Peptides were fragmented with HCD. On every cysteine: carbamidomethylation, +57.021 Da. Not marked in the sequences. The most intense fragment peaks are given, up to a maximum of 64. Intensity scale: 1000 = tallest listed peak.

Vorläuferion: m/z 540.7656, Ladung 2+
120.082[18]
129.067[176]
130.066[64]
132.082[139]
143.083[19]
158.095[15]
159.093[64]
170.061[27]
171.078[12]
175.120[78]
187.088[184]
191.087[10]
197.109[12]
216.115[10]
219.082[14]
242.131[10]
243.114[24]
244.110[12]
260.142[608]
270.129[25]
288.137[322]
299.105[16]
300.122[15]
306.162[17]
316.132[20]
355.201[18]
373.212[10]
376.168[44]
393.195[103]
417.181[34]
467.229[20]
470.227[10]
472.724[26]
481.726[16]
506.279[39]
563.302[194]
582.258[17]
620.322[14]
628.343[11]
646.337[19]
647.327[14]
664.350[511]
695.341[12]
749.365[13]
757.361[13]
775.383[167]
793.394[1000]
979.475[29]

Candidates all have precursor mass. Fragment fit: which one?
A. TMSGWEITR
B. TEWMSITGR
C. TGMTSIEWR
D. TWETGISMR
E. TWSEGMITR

Which one? D, TWETGISMR.

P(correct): 0.99
Fragment annotation:
158.095,y1-NH3
159.093,imm. W
175.120,y1
191.087,int. SM-CO
219.082,int. SM
260.142,a2
270.129,b2-H2O
288.137,b2
306.162,y2
316.132,int. WE
376.168,y3-NH3
393.195,y3
417.181,b3
481.726,y8-NH3²⁺
506.279,y4
563.302,y5
646.337,y6-H2O
647.327,y6-NH3
664.350,y6
757.361,b7-H2O
775.383,y7-H2O
793.394,y7
979.475,y8